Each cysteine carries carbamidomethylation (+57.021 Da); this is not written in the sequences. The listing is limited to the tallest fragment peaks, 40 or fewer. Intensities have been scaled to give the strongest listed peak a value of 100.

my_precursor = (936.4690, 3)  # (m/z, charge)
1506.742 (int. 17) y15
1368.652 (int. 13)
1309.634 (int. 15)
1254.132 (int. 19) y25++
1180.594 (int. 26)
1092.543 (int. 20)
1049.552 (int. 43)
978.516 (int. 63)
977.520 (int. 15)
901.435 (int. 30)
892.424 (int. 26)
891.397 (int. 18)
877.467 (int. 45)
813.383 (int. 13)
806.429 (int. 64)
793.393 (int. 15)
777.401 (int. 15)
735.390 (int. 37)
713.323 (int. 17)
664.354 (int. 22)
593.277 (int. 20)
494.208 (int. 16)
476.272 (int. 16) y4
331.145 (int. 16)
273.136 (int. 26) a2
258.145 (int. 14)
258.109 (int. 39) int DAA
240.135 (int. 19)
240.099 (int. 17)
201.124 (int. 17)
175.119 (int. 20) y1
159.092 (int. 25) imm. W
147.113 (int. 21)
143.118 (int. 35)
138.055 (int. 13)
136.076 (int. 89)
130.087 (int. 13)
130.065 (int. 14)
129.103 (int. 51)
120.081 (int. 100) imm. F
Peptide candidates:
1. NWGDAAVSLHHIAAGFDQEAAAVVMAR 0.60
Likely co-fragmented peptide: EKLCYVALDFEQEMATAAASTSLEK (3+, m/z 935.79): y1 147.113, b2 258.145, y6 664.354, y7 735.390, b6 793.393, y8 806.429, y9 877.467, y10 978.516, y11 1049.552, b9 1092.543, y12 1180.594, y13 1309.634, b11 1368.652

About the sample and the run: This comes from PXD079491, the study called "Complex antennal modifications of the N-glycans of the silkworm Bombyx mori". Taxon: Bombyx mori. Conditions of this sample: extract: HILIC glycopeptide enrichment, trypsin in-solution digest. Digest: trypsin. The instrument in this experiment was Q Exactive HF; ions were fragmented by HCD.